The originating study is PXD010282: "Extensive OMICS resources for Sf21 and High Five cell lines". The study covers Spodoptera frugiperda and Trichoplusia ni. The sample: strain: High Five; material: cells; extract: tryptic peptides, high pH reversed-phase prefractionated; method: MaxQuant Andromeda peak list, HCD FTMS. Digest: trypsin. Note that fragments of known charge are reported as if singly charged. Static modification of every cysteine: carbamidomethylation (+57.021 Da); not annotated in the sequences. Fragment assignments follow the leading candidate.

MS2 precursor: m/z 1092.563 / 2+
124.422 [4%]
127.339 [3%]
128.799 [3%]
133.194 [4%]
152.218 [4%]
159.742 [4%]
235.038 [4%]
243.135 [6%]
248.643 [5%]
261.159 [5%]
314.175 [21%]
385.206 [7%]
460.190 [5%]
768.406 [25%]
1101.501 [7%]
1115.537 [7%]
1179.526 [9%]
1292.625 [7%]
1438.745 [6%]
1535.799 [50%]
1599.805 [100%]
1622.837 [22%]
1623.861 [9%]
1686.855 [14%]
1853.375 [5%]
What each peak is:
1179.526,y10+
1292.625,y11+ +I
1599.805,y14+ +PPI
1686.855,y15+ +S
243.135,b2+ +LE
314.175,b3+ +A
385.206,b4+ +A
1115.537,y10-CH4SO+
1622.837,y15-CH4SO+
Proposed peptide: LEAAISPPIIEALTQM(ox)DAER [90%]
Elemental formula: C94H158N24O33S
Explained intensity: 58%
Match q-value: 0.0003
From protein: Conserved oligomeric Golgi complex subunit 7 (LOC113492313, A0A7E5VBA7)
Organism: Trichoplusia ni
Precursor neutral mass: 2183.111 Da
Residues whose order the peaks leave open: L1-E2, P7-I9, E11-R20